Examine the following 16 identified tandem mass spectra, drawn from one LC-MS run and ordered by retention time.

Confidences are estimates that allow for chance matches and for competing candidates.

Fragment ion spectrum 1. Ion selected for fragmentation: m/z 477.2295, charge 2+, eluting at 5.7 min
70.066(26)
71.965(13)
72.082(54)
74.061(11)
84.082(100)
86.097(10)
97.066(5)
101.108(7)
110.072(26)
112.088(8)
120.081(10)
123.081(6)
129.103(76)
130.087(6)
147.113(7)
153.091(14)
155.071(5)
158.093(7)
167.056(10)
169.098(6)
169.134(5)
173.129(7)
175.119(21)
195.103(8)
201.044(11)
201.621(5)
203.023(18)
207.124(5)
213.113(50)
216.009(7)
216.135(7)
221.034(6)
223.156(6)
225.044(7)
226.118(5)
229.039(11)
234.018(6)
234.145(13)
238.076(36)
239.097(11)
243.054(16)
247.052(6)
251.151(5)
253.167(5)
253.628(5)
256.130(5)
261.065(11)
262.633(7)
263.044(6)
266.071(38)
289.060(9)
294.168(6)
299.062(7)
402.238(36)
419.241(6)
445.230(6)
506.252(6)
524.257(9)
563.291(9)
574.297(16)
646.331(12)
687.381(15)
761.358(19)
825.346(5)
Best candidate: KDM[Oxidation]GSPFR
Conf.: strong
Lower-ranked matches: none
Peak identities:
70.07: P immonium
84.08: K-NH3 immonium
101.11: a1
112.09: R-NH3 immonium
120.08: F immonium
158.09: y1-NH3
175.12: y1
216.14: a2
226.12: b2-H2O
419.24: y3
445.23: prec-CH4SO++
563.29: y5
646.33: y6-CH4SO
761.36: y7-CH4SO
825.35: y7

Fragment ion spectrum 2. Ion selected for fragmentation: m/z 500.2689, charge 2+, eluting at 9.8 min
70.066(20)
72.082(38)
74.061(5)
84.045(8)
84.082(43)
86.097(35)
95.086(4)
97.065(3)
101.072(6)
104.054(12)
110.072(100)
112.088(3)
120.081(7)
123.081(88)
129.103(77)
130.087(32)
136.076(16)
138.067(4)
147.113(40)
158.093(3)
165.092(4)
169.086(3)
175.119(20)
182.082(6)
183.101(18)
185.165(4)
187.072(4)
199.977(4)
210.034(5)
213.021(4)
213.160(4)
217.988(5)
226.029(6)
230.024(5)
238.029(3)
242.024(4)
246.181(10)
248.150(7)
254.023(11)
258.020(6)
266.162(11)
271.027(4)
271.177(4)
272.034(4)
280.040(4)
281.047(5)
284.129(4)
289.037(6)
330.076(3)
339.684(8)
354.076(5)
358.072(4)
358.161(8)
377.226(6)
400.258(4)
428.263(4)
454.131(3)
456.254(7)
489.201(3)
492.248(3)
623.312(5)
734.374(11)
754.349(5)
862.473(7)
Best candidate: HKLEDMVK
Conf.: very strong
Lower-ranked matches: none
Peak identities:
72.08: V immonium
84.05: E-H2O immonium
84.08: K-NH3 immonium
86.10: L/I immonium
104.05: M immonium
110.07: H immonium
129.10: y1-H2O
130.09: y1-NH3
147.11: y1
246.18: y2
248.15: b2-H2O
266.16: b2
358.16: int LED
377.23: y3
489.20: int LEDM
492.25: y4
623.31: b5
734.37: y6
754.35: b6
862.47: y7

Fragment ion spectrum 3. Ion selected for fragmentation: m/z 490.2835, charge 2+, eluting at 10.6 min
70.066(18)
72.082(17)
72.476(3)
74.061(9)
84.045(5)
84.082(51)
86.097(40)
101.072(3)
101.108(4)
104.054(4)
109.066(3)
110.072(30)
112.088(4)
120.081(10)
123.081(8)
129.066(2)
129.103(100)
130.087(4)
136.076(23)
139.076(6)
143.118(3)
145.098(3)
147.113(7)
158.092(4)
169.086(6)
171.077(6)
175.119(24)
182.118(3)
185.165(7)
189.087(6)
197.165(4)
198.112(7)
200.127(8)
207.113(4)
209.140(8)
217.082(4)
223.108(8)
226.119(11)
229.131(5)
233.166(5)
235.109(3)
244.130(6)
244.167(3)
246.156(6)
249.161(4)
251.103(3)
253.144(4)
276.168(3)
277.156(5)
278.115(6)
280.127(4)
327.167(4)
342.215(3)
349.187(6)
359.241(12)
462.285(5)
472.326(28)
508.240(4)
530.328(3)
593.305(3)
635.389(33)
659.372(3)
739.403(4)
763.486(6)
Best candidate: TDKYIIAR
Conf.: very strong
Lower-ranked matches: none
Peak identities:
74.06: a1
84.08: K-NH3 immonium
86.10: L/I immonium
101.11: K immonium
112.09: R-NH3 immonium
136.08: Y immonium
158.09: y1-NH3
175.12: y1
189.09: a2
217.08: b2
229.13: y2-NH3
246.16: y2
327.17: b3-H2O
342.22: y3-NH3
359.24: y3
472.33: y4
508.24: b4
635.39: y5
763.49: y6

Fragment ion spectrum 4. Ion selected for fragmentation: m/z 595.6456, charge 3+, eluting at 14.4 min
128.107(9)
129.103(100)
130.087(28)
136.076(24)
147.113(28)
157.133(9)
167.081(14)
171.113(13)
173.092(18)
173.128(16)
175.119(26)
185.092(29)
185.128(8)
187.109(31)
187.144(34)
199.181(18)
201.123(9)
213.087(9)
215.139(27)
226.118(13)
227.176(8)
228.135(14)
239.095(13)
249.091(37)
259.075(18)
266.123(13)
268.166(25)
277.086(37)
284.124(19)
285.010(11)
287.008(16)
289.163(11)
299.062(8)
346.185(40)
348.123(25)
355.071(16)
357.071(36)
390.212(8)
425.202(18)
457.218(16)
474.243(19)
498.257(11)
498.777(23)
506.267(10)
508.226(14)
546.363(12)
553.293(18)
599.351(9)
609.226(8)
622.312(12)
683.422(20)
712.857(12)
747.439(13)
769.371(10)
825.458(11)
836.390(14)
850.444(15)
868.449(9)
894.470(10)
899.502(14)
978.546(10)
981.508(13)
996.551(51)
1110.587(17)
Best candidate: M[Oxidation]EATLLNPSEHGLTKK
Conf.: very strong
Lower-ranked matches: none
Peak identities:
129.10: y1-H2O
130.09: y1-NH3
147.11: y1
213.09: b2-CH4SO
249.09: a2
259.08: b2-H2O
277.09: b2
284.12: b3-CH4SO
348.12: b3
498.26: b5-CH4SO
498.78: y9++
546.36: y5
683.42: y6
899.50: y8
978.55: y9-H2O
996.55: y9
1110.59: y10

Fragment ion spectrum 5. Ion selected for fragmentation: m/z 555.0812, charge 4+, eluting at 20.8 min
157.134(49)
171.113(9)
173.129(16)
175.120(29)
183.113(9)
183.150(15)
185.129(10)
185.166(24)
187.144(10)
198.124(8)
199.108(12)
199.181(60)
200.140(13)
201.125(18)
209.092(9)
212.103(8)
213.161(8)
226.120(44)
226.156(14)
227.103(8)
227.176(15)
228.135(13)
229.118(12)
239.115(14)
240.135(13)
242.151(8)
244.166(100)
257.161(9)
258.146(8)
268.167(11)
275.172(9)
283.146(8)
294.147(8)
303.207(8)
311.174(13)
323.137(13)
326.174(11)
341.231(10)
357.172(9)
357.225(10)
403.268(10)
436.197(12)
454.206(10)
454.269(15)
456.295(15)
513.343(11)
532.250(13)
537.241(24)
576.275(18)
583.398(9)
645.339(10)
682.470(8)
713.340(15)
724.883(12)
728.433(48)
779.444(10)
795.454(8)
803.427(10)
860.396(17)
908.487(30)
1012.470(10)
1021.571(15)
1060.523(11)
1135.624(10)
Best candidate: LLSLRVPPEELNKPLDKQK
Conf.: strong
Lower-ranked matches: none
Peak identities:
199.18: a2
227.18: b2
257.16: y2-H2O
258.15: y2-NH3
275.17: y2
403.27: y3
583.40: b5
682.47: b6
728.43: y6

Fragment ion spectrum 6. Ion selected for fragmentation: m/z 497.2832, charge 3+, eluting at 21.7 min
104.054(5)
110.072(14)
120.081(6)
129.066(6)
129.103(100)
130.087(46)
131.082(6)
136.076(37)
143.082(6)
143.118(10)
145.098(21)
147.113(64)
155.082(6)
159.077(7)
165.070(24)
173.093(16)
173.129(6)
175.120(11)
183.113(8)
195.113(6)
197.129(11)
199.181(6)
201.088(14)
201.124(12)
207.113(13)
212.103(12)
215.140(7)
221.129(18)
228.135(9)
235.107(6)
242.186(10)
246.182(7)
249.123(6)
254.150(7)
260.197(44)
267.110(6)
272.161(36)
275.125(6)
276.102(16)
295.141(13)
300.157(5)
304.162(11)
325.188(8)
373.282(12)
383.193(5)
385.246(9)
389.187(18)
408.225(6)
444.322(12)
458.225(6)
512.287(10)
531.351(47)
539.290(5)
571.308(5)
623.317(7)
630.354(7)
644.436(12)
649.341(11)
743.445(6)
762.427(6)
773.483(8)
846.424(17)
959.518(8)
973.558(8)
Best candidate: M[Oxidation]QIKAEEISAIIK
Conf.: very strong
Lower-ranked matches: none
Peak identities:
104.05: M immonium
129.10: y1-H2O
130.09: y1-NH3
147.11: y1
212.10: b2-CH4SO
242.19: y2-H2O
254.15: int ISA-H2O
260.20: y2
272.16: int ISA
276.10: b2
325.19: b3-CH4SO
373.28: y3
385.25: int ISAI
389.19: b3
444.32: y4
458.23: int KAEE
531.35: y5
644.44: y6
773.48: y7
973.56: y9

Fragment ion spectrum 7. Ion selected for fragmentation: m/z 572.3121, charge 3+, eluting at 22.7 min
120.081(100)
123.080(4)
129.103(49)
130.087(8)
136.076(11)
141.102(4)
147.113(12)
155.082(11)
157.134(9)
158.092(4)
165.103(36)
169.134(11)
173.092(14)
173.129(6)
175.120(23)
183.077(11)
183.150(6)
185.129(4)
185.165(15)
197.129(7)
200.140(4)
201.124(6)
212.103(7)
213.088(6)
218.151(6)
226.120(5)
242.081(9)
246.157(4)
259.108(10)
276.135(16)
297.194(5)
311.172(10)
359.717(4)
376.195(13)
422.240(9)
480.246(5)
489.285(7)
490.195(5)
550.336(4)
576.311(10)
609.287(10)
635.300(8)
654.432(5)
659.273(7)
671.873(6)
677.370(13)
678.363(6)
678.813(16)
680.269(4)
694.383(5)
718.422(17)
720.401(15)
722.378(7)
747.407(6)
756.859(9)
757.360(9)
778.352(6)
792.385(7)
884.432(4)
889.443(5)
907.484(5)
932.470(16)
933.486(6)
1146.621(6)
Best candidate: FQPPVGEELPAKGFAK
Conf.: very strong
Lower-ranked matches: none
Peak identities:
120.08: F immonium
129.10: y1-H2O
130.09: y1-NH3
147.11: y1
200.14: y2-H2O
201.12: y2-NH3
218.15: y2
259.11: b2-NH3
276.14: b2
297.19: int PAK
359.72: y7++
422.24: y4
480.25: int PPVGE
550.34: y5
609.29: int PPVGEE
671.87: y13++
718.42: y7
720.40: y14++
1146.62: y11

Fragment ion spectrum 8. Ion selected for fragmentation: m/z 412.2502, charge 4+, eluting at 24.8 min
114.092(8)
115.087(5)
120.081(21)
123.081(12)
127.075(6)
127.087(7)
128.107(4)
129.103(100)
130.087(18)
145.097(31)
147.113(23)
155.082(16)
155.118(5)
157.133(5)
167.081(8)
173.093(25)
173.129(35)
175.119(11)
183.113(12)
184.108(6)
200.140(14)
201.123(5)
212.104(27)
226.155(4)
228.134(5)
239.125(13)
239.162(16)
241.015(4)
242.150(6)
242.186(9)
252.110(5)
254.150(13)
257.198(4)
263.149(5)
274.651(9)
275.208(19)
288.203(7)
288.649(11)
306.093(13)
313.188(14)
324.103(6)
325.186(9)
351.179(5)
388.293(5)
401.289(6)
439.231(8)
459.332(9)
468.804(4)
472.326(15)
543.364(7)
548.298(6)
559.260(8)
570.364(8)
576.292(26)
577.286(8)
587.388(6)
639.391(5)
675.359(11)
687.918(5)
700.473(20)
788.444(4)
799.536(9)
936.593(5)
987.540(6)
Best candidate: ATVPNINHVLQALKK
Conf.: very strong
Lower-ranked matches: none
Peak identities:
129.10: y1-H2O
130.09: y1-NH3
145.10: a2
147.11: y1
155.08: b2-H2O
173.09: b2
254.15: b3-H2O
257.20: y2-H2O
275.21: y2
313.19: int LQA
325.19: int PNI
351.18: int NHV
388.29: y3
439.23: int PNIN
459.33: y4
468.80: y8++
570.36: y5-NH3
576.29: int PNINH
587.39: y5
639.39: y11++
675.36: int PNINHV
687.92: y12++
700.47: y6
799.54: y7
936.59: y8

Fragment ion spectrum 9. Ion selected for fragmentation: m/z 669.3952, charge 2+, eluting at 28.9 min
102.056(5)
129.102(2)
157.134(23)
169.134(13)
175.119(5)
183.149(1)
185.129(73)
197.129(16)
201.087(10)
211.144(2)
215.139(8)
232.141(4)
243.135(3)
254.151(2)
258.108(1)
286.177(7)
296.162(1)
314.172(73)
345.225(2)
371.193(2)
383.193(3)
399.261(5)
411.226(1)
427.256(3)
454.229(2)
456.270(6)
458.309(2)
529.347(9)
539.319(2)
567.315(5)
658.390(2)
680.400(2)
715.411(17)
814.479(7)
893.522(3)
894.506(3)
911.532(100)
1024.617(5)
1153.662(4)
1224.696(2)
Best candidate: IAEIPVGEALIGR
Conf.: very strong
Lower-ranked matches: none
Peak identities:
102.06: E immonium
157.13: a2
169.13: int PV-CO
175.12: y1
183.15: int IP-CO
185.13: b2
197.13: int PV
201.09: int AE
211.14: int IP
215.14: int EI-CO
232.14: y2
243.14: int EI
254.15: int PVG
258.11: int GEA
286.18: a3
296.16: b3-H2O
314.17: b3
345.23: y3
371.19: int GEAL
383.19: int PVGE
399.26: a4
411.23: int AEIP
427.26: b4
454.23: int PVGEA
456.27: y9++
458.31: y4
529.35: y5
567.32: int PVGEAL
658.39: y6
680.40: b7
715.41: y7
814.48: y8
893.52: y9-H2O
894.51: y9-NH3
911.53: y9
1024.62: y10
1153.66: y11
1224.70: y12

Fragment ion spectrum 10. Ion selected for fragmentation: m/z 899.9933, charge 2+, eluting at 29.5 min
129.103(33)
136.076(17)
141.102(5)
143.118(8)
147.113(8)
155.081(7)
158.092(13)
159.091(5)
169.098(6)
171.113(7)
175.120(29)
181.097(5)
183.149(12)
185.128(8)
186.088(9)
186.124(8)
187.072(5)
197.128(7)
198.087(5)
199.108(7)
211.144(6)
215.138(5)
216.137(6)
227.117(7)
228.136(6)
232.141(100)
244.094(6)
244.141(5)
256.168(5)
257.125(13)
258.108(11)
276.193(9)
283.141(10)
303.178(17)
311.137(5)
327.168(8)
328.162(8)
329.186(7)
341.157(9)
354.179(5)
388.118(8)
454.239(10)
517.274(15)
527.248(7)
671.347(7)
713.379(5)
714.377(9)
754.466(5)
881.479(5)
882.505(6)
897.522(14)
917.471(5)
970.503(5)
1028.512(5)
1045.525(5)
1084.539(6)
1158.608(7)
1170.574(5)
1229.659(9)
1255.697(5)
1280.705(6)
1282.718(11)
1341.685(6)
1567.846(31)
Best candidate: SRNLVAIQSALEAVDGR
Conf.: very strong
Lower-ranked matches: none
Peak identities:
143.12: int VA-CO
158.09: y1-NH3
171.11: int VA
175.12: y1
185.13: int AI
227.12: b2-NH3
228.14: int NL
232.14: y2
244.14: b2
341.16: b3-NH3
454.24: b4-NH3
517.27: y5
754.47: b7
917.47: y9
1028.51: y10-NH3
1045.53: y10
1158.61: y11
1229.66: y12
1282.72: b12
1567.85: b15

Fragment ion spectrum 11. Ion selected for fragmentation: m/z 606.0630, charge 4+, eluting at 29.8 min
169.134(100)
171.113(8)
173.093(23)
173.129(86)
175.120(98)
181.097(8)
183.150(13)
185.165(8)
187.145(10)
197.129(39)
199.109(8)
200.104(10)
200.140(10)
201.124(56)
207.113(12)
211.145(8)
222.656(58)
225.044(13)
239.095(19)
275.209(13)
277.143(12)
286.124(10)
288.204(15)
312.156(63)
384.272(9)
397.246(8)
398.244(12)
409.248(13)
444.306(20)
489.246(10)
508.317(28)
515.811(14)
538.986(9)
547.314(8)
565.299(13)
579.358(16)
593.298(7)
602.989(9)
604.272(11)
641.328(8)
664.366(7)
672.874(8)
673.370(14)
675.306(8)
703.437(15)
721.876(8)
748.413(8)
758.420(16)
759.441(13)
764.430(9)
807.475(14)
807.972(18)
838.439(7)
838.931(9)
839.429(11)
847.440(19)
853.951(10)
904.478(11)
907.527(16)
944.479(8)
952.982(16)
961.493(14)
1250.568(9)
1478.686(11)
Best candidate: ATMPVDISFDQADRLTTDIRR
Conf.: strong
Lower-ranked matches: none
Peak identities:
173.09: b2
175.12: y1
222.66: y3++
286.12: b3-H2O
312.16: int PVD
444.31: y3
515.81: y8++
565.30: y14+++
602.99: y15+++
641.33: y16+++
664.37: y11-NH3++
672.87: y11++
721.88: y12-NH3++
838.44: y14-H2O++
838.93: y14-NH3++
839.43: y14-NH3++ M+1
847.44: y14++
952.98: y16-NH3++
961.49: y16++

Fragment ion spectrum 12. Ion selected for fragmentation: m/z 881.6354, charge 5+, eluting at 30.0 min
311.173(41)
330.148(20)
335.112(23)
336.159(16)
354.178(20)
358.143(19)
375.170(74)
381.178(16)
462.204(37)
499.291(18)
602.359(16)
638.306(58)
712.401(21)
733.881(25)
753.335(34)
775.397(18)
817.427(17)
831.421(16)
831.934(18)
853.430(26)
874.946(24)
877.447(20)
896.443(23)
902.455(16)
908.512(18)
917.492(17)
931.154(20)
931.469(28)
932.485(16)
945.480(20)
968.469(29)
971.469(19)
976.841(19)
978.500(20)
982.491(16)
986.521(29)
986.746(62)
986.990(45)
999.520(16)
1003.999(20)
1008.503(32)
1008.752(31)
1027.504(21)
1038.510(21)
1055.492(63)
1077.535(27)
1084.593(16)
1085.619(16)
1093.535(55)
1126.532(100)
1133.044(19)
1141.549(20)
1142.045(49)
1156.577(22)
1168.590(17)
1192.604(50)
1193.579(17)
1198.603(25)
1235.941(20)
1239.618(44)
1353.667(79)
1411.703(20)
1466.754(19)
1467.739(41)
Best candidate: NM[Oxidation]LSPAANFQARPTKNDHIEVWYTHLNLASSKDNWYR
Conf.: strong
Lower-ranked matches: none
Peak identities:
311.17: b3-CH4SO
354.18: int PAAN
358.14: b3-NH3
375.17: b3
462.20: b4
638.31: y4
733.88: y12++
753.34: y5
968.47: y7
1027.50: y16++
1055.49: y8
1093.54: b28+++
1126.53: y9
1133.04: y18-NH3++
1141.55: y18++
1142.05: y18++ M+1
1239.62: y10
1353.67: y11
1466.75: y12

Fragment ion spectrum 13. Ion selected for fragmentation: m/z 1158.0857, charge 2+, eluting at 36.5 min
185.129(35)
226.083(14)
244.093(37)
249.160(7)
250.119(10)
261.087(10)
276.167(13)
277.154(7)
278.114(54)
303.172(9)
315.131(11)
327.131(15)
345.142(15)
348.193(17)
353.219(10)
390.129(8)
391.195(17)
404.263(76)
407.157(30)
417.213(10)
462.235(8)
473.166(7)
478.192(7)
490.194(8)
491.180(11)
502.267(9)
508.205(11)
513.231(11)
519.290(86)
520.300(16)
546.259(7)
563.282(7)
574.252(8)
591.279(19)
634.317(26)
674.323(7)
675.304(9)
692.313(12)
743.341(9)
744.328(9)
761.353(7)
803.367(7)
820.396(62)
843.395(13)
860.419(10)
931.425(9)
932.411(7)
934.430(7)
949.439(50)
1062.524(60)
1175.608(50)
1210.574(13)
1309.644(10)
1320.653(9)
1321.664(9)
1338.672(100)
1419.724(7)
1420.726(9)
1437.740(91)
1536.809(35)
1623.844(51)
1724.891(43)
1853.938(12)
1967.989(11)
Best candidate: ALYNETSVVYLLEWDDRTK
Conf.: very strong
Lower-ranked matches: none
Peak identities:
185.13: b2
226.08: int NE-H2O
244.09: int NE
249.16: int LY-CO
250.12: int YN-CO
277.15: int LY
278.11: int YN
327.13: int NET-H2O
345.14: int NET
348.19: b3
391.20: int LYN
404.26: y3
407.16: int YNE
462.24: b4
502.27: y4-NH3
508.21: int YNET
519.29: y4
563.28: a5
574.25: b5-NH3
591.28: b5
634.32: y5
675.30: b6-NH3
761.35: b7-H2O
803.37: y6-NH3
820.40: y6
860.42: b8-H2O
931.43: y7-H2O
932.41: y7-NH3
949.44: y7
1062.52: y8
1175.61: y9
1320.65: y10-H2O
1321.66: y10-H2O M+1
1338.67: y10
1419.72: y11-H2O
1420.73: y11-NH3
1437.74: y11
1536.81: y12
1623.84: y13
1724.89: y14
1853.94: y15
1967.99: y16

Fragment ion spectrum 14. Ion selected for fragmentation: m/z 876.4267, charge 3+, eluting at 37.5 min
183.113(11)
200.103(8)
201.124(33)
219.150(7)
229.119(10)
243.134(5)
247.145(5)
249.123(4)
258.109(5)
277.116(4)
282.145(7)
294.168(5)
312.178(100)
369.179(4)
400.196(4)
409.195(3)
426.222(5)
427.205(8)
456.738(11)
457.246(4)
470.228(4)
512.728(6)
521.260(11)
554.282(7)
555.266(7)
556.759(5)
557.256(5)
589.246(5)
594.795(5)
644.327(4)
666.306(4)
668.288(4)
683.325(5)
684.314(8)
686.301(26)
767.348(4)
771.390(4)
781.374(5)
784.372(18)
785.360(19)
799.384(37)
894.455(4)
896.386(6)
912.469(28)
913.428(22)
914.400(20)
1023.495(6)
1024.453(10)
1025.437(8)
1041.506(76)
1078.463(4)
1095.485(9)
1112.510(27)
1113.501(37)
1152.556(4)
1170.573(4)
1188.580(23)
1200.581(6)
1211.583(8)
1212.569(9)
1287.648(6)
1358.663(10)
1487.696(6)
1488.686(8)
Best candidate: EVPPSSTTDLIEFVAQETEQNHR
Conf.: very strong
Lower-ranked matches: none
Peak identities:
200.10: int AQ
201.12: a2
219.15: int FV-CO
229.12: b2
243.13: int IE
247.15: int FV
258.11: int QE
282.15: int PPS
294.17: y2-H2O
312.18: y2
369.18: int PPSS
409.20: y3-NH3
426.22: y3
470.23: int PPSST
512.73: y8-NH3++
554.28: y4
556.76: y9++
557.26: y9++ M+1
589.25: int PSSTTD
683.33: y5
767.35: y6-NH3
771.39: a8
781.37: b8-H2O
784.37: y6
799.38: b8
1024.45: y8-NH3
1095.49: y9-NH3
1112.51: y9
1211.58: y10
1358.66: y11
1487.70: y12
1488.69: y12 M+1

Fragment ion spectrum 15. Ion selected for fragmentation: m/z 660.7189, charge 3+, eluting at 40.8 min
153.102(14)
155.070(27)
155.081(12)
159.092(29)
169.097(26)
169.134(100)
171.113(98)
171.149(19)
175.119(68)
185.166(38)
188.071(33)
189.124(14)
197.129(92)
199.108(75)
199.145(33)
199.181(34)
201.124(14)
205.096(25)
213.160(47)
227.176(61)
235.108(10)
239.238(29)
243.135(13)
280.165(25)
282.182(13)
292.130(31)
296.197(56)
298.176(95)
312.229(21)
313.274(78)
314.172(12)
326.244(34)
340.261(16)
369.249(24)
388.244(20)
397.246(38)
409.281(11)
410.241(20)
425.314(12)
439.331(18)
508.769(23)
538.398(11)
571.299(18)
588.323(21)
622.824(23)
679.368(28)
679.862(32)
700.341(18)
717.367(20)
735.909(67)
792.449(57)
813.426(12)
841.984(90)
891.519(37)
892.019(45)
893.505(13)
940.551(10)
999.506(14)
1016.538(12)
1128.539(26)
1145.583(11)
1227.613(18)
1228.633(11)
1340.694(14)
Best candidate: TPVVILLVEWLEAEGRR
Conf.: very strong
Lower-ranked matches: none
Peak identities:
159.09: W immonium
169.13: int PV-CO
171.11: a2
171.15: int VV-CO
175.12: y1
185.17: int VI-CO
197.13: int PV
199.11: b2
199.15: int VV
199.18: int IL-CO
213.16: int VI
227.18: int IL
243.14: int LE
280.17: b3-H2O
296.20: int PVV
298.18: b3
312.23: int VVI
314.17: int LEA
326.24: int VIL
340.26: int ILL
369.25: a4
388.24: y3
397.25: b4
409.28: int PVVI
425.31: int VVIL
439.33: int VILL
508.77: y8++
571.30: y5-NH3
588.32: y5
622.82: y10++
679.37: y11++
700.34: y6-NH3
717.37: y6
735.91: y12++
792.45: y13++
813.43: y7-NH3
841.98: y14++
891.52: y15++
892.02: y15++ M+1
999.51: y8-NH3
1016.54: y8
1128.54: y9-NH3
1145.58: y9
1227.61: y10-NH3
1340.69: y11-NH3

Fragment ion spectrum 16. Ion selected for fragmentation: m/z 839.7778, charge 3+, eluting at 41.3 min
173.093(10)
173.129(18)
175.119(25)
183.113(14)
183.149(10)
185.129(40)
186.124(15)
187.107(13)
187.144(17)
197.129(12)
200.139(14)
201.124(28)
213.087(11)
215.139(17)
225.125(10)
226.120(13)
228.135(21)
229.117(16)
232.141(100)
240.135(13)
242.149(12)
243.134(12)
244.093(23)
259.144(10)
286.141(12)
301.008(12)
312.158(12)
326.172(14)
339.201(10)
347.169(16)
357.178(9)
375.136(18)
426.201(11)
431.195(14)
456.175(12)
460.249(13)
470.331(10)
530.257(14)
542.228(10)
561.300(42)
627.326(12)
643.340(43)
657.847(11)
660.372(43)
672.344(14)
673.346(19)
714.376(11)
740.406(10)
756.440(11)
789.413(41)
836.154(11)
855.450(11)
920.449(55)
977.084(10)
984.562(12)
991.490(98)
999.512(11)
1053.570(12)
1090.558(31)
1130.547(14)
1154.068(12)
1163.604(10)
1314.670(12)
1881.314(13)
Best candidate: ALMDQIIKASQDLVAMEVTLDGR
Conf.: very strong
Lower-ranked matches: none
Peak identities:
173.13: int VT-CO
175.12: y1
183.11: int VT-H2O
185.13: b2
187.14: int TL-CO
197.13: int TL-H2O
200.14: int KA
201.12: int VT
215.14: int TL
229.12: int DL
232.14: y2
242.15: int QI
244.09: int DQ
286.14: int LDG
347.17: y3
357.18: int DQI
375.14: int MDQ
431.20: b4
460.25: y4
542.23: b5-NH3
561.30: y5
643.34: y6-NH3
657.85: b12++
660.37: y6
672.34: b6
714.38: b13++
789.41: y7
920.45: y8
984.56: b9
991.49: y9
1053.57: b10-H2O
1090.56: y10
1163.60: b22-NH3++
1314.67: b12

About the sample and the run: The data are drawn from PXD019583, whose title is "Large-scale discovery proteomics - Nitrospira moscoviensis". Species: Nitrospira moscoviensis. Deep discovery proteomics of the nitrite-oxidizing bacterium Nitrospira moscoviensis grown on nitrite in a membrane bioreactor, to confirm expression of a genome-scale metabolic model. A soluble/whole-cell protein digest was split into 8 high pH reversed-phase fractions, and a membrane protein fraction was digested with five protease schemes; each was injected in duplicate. Sample conditions: strain: M-1; genome: NZ_CP011801.1; material: cells; medium: NOB mineral salts medium with nitrite; setting: membrane bioreactor, steady state; extract: membrane protein fraction (DDM solubilised). The protease used was trypsin. The mass spectrometer used for acquisition was Q Exactive.